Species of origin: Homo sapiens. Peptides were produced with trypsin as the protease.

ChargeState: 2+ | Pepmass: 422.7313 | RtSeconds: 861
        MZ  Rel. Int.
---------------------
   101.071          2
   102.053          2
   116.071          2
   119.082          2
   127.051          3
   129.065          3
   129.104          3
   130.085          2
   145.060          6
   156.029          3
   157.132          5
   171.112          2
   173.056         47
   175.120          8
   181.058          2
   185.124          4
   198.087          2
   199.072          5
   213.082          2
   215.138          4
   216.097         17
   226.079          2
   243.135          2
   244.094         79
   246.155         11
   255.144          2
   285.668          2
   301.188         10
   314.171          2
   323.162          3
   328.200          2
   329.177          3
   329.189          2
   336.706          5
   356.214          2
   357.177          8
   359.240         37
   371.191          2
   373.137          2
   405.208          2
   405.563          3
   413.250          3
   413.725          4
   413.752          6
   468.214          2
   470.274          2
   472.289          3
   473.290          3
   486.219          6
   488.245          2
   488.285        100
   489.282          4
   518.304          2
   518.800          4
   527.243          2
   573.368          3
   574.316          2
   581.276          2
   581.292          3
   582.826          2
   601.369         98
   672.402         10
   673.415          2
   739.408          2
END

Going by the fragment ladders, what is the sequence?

In neutral form, the 2+ precursor at m/z 422.7313 has a mass of 843.448 Da.

y series, read from the C-terminus, beginning at water plus a proton (19.018):
y1 175.120: +156.102 = R
y2 246.155: +71.035 = A
y3 359.240: +113.085 = L/I
y4 488.285: +129.045 = E
y5 601.369: +113.084 = L/I
y6 672.402: +71.033 = A
Going from the last y ion to the whole peptide (MH+): 172.05 = a gap (could be D + G, in either order)

b ions, from the N-terminus, starting at a proton (1.007):
b2 173.056: +172.049 = a gap (could be D + G, in either order)
b3 244.094: +71.038 = A
b4 357.177: +113.083 = L/I
b5 486.219: +129.042 = E
From the end of the b ladder to the whole peptide (MH+, less water): 340.23 = residues not identified by this step

Reading, N- to C-terminus: [gap 172.049]ALELAR (unresolved stretches are given as masses). L stands for leucine or isoleucine, which have the same mass.

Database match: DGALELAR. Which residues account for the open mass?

Gap 172.049 -> DG (172.048)
Total: 843.445 Da calculated, 843.448 Da from the precursor.

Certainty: 99%
Peaks accounted for:
- y1, 175.12
- y2, 246.16
- y3, 359.24
- y4, 488.29
- y5, 601.37
- y5²⁺, 301.19
- y6, 672.40
- y6²⁺, 336.71
- b2, 173.06
- b3, 244.09
- b4, 357.18
- b5, 486.22
- y4-H2O, 470.27
- y7-H2O²⁺, 356.21
- b3-H2O, 226.08
- b5-H2O, 468.21
- b6-H2O, 581.29
- a2, 145.06
- a3, 216.10
- precursor-H2O²⁺, 413.73
- int. GA-CO, 101.07
- int. GA, 129.07
- int. LE-CO, 215.14
- int. LE, 243.14
- int. ALE, 314.17
- int. GALE, 371.19